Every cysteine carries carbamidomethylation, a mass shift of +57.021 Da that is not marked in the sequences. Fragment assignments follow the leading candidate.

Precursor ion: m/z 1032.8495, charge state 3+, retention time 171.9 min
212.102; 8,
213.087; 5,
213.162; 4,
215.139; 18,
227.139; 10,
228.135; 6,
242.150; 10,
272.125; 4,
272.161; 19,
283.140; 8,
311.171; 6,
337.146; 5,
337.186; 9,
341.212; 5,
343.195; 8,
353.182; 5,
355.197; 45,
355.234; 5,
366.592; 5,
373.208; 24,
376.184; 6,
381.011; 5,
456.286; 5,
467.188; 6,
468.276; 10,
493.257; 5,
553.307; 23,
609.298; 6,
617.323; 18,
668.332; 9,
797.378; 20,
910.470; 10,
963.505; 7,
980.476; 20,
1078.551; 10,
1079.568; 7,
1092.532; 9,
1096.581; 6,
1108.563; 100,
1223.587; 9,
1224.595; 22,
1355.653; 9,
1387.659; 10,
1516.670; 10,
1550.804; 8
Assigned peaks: y(4) at 553.307; y(5) at 668.332; y(6) at 797.378; y(7) at 910.470; y(9) at 1108.563; y(10) at 1223.587; b(3) at 272.161; b(4) at 373.208; b(4)-18 at 355.197; b(5)-18 at 468.276; internal DP at 213.087; internal LT at 215.139; internal IQ at 242.150; internal TIQ at 343.195; internal IQL at 355.234; y(10) M+1 at 1224.595
Proposed sequence: SALTIQLIQNHFVDEYDPTIEDSYRK selected as M+1
Estimated probability: 85%
Mods: none
Calculated monoisotopic mass: 3094.5247 Da
Cleavages seen: 8 of 25
Neutral mass: 3095.527 Da (M+1 peak)
Order not shown by the fragments: S1-L3, I5-Y16, P18-T19, S23-K26

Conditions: Derived from Homo sapiens. Sample conditions: material: colon mucosa biopsy; clinical group: rheumatoid arthritis, gastrointestinal healthy; method: label-free LC-MS/MS, Q Exactive Plus, positive DDA. enzyme=trypsin. MS/MS fragmentation: HCD.